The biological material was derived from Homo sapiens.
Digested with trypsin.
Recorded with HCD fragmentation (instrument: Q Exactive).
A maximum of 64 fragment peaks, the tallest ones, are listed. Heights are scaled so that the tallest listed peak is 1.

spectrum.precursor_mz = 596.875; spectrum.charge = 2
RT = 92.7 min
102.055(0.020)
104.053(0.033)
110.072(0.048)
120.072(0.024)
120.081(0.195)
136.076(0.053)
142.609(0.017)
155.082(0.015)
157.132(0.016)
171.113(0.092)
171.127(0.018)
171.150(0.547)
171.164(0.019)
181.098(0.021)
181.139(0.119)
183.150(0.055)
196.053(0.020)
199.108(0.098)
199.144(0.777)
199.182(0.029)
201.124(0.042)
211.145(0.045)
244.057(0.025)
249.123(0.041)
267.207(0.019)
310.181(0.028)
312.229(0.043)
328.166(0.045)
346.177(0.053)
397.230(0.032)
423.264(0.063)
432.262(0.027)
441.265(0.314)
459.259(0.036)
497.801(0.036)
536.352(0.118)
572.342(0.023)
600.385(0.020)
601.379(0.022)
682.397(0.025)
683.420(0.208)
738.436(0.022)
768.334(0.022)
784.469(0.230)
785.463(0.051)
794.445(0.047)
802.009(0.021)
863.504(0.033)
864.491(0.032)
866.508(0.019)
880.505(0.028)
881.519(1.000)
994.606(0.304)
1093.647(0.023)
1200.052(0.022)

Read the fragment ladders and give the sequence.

The neutral mass is 1191.735 Da for the 2+ precursor at m/z 596.875.

The y ladder begins at 19.018 (water plus a proton) and is read from the C-terminus:
y1 181.139: +162.121 = R(+6.02)
y2 310.181: +129.042 = E
y3 423.264: +113.083 = L/I
y4 536.352: +113.088 = L/I
y5 683.420: +147.068 = F
y6 784.469: +101.049 = T
y7 881.519: +97.050 = P
y8 994.606: +113.087 = L/I
From the final y ion to the whole peptide (MH+): 198.14 = possibly V + V

Stepping through the b ions from the N-terminus, beginning from a proton (1.007):
b2 199.144: +198.137 = possibly V + V
b3 312.229: +113.085 = L/I

Together the steps give [198.137]LPTFLLER(+6.02), with each open stretch written as its mass. I and L are not distinguished.

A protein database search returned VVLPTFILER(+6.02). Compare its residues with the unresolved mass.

VV weighs 198.137, for the gap of 198.137.
Whole peptide: calculated 1191.732 Da, measured 1191.735.

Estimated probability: 99%
Annotation: immonium E 102.06, immonium F 120.08, int PT-CO 171.11, a2 171.15, int PT-H2O 181.10, y1 181.14, int LP-CO 183.15, int PT 199.11, b2 199.14, int LP 211.15, int TF 249.12, y2 310.18, b3 312.23, int PTF-H2O 328.17, int PTF 346.18, y3 423.26, y7-H2O(2+) 432.26, y7(2+) 441.27, int LPTF 459.26, y8(2+) 497.80, y4 536.35, int PTFIL 572.34, y5 683.42, y6 784.47, y7-H2O 863.50, y7-NH3 864.49, y7 881.52, y8 994.61